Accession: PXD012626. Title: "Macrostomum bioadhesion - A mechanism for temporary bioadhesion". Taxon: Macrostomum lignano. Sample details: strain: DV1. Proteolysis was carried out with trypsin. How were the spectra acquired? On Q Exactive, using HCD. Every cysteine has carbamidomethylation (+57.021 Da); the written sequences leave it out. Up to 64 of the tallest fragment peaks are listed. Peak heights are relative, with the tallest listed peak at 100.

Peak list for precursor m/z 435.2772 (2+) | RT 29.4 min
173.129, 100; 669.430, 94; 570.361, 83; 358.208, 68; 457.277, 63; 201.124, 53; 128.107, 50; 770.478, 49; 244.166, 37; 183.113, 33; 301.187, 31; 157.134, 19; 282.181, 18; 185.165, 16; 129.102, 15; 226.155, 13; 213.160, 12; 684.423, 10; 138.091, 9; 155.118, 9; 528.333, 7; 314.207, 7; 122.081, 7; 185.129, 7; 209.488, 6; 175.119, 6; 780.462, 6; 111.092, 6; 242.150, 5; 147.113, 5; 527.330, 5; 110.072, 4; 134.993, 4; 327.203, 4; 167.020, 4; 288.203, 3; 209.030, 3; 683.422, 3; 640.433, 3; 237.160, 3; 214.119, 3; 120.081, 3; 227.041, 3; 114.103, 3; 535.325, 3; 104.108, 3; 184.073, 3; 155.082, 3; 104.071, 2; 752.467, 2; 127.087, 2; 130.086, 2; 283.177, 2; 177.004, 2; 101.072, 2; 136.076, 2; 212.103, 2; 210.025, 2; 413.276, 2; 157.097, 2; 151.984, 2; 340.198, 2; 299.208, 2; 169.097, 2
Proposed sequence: VTVLVGGPK
Certainty: 0.99
Cleavages seen: 8 of 8
Measured neutral mass: 868.540 Da
Order not fixed by the main ion series: none
Interpreted peaks:
173.129, 100 (a2); 669.430, 94 (y7); 570.361, 83 (y6); 358.208, 68 (y4); 457.277, 63 (y5); 201.124, 53 (b2); 128.107, 50 (n/a); 770.478, 49 (y8); 244.166, 37 (y2); 183.113, 33 (b2-H2O); 301.187, 31 (y3); 157.134, 19 (n/a); 282.181, 18 (b3-H2O); 185.165, 16 (internal VL-CO); 129.102, 15 (y1-H2O); 226.155, 13 (y2-H2O); 213.160, 12 (internal VL); 684.423, 10 (n/a); 138.091, 9 (n/a); 155.118, 9 (n/a); 528.333, 7 (n/a); 314.207, 7 (internal TVL); 122.081, 7 (n/a); 185.129, 7 (n/a); 209.488, 6 (n/a); 175.119, 6 (n/a); 780.462, 6 (n/a); 111.092, 6 (n/a); 242.150, 5 (n/a); 147.113, 5 (y1); 527.330, 5 (n/a); 110.072, 4 (n/a); 134.993, 4 (n/a); 327.203, 4 (internal LVGG); 167.020, 4 (n/a); 288.203, 3 (n/a); 209.030, 3 (n/a); 683.422, 3 (n/a); 640.433, 3 (n/a); 237.160, 3 (n/a); 214.119, 3 (internal VGG); 120.081, 3 (n/a); 227.041, 3 (n/a); 114.103, 3 (n/a); 535.325, 3 (n/a); 104.108, 3 (n/a); 184.073, 3 (n/a); 155.082, 3 (internal GP); 104.071, 2 (n/a); 752.467, 2 (y8-H2O); 127.087, 2 (internal GP-CO); 130.086, 2 (y1-NH3); 283.177, 2 (y3-H2O); 177.004, 2 (n/a); 101.072, 2 (n/a); 136.076, 2 (n/a); 212.103, 2 (internal GGP); 210.025, 2 (n/a); 413.276, 2 (b4); 157.097, 2 (internal VG); 151.984, 2 (n/a); 340.198, 2 (y4-H2O); 299.208, 2 (n/a); 169.097, 2 (n/a)